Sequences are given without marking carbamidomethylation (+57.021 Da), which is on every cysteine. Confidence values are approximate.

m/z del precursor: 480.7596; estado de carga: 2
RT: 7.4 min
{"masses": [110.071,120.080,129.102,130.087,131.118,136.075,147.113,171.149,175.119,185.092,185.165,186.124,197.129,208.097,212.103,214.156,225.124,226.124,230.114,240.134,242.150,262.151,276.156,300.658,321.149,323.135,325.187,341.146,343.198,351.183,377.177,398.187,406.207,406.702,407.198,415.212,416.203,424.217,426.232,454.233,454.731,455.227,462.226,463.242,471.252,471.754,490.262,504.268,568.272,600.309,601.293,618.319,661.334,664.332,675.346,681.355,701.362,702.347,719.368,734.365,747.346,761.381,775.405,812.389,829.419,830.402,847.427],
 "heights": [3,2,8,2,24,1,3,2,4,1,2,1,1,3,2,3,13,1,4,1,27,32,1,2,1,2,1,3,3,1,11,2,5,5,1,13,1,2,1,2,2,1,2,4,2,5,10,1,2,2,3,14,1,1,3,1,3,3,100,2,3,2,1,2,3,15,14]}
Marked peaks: {"175.119": "y1", "212.103": "int QT-H2O", "214.156": "a2", "225.124": "b2-NH3", "230.114": "int QT", "242.150": "b2", "262.151": "y2", "300.658": "y5-H2O(2+)", "325.187": "b3-H2O", "343.198": "b3", "351.183": "y6-H2O(2+)", "377.177": "y3", "415.212": "y7-H2O(2+)", "424.217": "y7(2+)", "454.233": "b4-NH3", "471.252": "b4", "471.754": "precursor-H2O(2+)", "490.262": "y4", "600.309": "y5-H2O", "601.293": "y5-NH3", "618.319": "y5", "681.355": "b6-H2O", "701.362": "y6-H2O", "702.347": "y6-NH3", "719.368": "y6", "829.419": "y7-H2O", "830.402": "y7-NH3", "847.427": "y7"}
Hits: {"IQTQIDSR": "99%"}
Modifications: none
Molecular formula: C39H69N13O15
Calculated mass: 959.5036 Da
Precursor error: +1.1 ppm
Intensity explained: 74%
Cleavages seen: 7 of 7
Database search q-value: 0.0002
Precursor neutral mass: 959.505 Da

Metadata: The biological material was derived from Scophthalmus maximus. Sample conditions: material: liver lipid droplets; time: 48 hours post-injection; treatment: PBS injection (control). Peptides were generated by digestion with trypsin. These are HCD spectra acquired on Q Exactive HF.